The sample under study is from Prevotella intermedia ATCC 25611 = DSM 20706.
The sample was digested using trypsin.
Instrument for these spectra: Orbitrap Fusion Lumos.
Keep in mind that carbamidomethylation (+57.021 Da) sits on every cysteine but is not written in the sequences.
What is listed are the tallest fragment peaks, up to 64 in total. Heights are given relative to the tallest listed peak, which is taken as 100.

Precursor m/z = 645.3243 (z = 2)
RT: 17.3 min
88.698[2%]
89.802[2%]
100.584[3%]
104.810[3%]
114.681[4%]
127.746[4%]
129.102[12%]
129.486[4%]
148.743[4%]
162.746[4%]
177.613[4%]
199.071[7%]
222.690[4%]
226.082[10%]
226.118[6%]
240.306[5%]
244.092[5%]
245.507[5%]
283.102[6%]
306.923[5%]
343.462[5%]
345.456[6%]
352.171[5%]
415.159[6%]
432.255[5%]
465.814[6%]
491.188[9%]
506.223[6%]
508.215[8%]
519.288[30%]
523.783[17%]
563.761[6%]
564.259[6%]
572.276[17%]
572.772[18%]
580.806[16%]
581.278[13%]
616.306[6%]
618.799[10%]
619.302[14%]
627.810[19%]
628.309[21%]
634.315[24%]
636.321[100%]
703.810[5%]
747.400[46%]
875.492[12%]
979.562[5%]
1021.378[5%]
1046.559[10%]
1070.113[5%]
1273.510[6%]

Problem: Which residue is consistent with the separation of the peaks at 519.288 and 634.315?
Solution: A gap of 115.027 fits aspartate (D), residue mass 115.027.

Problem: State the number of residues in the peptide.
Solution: Peptide length = 11 residues.

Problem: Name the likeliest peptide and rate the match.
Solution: ENGNKLDSERK
How sure: 99%

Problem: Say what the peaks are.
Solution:
prec-H2O++: 636.321
y6: 747.400
y4: 519.288
y5: 634.315
b10++ iso1: 572.772
y9++: 523.783
b10++: 572.276
y10++: 580.806
y1-H2O: 129.102
y7: 875.492
y9: 1046.559
b2-H2O: 226.082
y5-H2O: 616.306
b10-NH3++ iso1: 564.259
b4: 415.159
b10-NH3++: 563.761
b3-H2O: 283.102
b2: 244.092
y3: 432.255

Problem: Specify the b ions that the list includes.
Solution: b2, b4 and b10.

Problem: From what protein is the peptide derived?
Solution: Uncharacterized protein (CTM53_04770, A0AAJ3VE22), residues 43 to 53; it is shared, with other genes numbering 4.

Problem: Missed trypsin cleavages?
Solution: missed=2; after K5 and R10.